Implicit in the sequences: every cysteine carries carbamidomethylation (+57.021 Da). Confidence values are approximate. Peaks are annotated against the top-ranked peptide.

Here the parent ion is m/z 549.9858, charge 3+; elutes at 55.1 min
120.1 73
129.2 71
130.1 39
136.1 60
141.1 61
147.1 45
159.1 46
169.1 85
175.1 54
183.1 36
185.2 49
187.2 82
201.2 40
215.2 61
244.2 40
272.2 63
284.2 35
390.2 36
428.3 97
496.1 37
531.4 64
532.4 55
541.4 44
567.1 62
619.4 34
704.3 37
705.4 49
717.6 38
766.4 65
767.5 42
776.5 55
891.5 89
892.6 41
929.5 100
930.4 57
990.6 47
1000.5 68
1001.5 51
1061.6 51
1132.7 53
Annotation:
175.1,y1 +R
705.4,y6
776.5,y7 +A
891.5,y8 +D
990.6,y9 +V
496.1,y9++
1061.6,y10 +A
531.4,y10++
1132.7,y11 +A
567.1,y11++
717.6,y14++ +STI
215.2,b2 +LT
284.2,b3-H2O
187.2,a2
120.1,Imm-F
892.6,y8 13C
Peptide call: LTSTIAAVDAAAFLKR, 0.99
Modifications: none; Chemical formula: C74H126N20O22; Monoisotopic mass: 1646.9356 Da; Mass error: +0.0 ppm; Matched intensity: 40%; Bonds covered: 8 of 15; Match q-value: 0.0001; Protein: Epidermal growth factor receptor substrate 15-like 1 (A0A913WY62); Species: Exaiptasia diaphana; Neutral mass: 1646.936 Da; Stretches of unproven order: L1-T2, S3-I5, A11-K15

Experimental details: The sample originates from Exaiptasia diaphana. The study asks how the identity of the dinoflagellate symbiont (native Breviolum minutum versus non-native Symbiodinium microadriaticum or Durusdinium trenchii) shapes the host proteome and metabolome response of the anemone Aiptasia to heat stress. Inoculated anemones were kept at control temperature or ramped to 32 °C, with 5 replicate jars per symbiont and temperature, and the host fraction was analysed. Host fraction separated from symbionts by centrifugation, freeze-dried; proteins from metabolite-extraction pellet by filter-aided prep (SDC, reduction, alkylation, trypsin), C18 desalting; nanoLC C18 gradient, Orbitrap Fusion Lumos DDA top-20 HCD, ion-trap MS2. Experimental condition: material: host tissue fraction (symbionts removed). Proteins were cut into peptides with trypsin. Which instrument and fragmentation? Orbitrap Fusion Lumos and HCD. Low-resolution MS/MS; allow 0.5 m/z on fragment masses.